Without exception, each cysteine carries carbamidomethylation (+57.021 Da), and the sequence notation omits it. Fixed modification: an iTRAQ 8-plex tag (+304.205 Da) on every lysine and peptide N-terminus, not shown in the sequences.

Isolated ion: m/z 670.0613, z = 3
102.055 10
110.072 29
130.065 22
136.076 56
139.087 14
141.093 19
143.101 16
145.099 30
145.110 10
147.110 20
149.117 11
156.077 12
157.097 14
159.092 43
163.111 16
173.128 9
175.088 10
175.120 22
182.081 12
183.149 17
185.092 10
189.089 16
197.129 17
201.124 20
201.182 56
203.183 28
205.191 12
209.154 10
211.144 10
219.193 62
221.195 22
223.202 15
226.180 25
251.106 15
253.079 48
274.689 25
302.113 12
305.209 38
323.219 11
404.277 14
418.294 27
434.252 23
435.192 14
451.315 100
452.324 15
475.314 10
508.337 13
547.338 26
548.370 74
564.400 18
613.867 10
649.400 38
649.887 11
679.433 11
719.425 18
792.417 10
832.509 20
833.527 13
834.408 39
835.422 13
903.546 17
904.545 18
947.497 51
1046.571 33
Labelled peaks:
- y1+, 451.315
- y2+, 548.370
- y2++, 274.689
- b1+, 418.294
- b2+, 547.338
- b5+, 834.408
- b6+, 947.497
- b7+, 1046.571
- y5-NH3+, 832.509
- imm E, 102.055
Candidate peptides:
1) LEGDDLVLTVTPK (prob. 0.99)
Modifications: only the fixed ones | Calculated mass: 2007.1713 Da | Bonds covered: 7 of 12 | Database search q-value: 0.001 | Order not fixed by the main ion series: G3-D5, L8-T11

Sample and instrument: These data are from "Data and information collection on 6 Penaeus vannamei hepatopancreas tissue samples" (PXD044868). The sample was taken from Penaeus vannamei. Sample conditions: material: hepatopancreas; treatment: white spot syndrome virus infection; time: 12 h post infection. Protease: trypsin. The measurements were made on Q Exactive HF.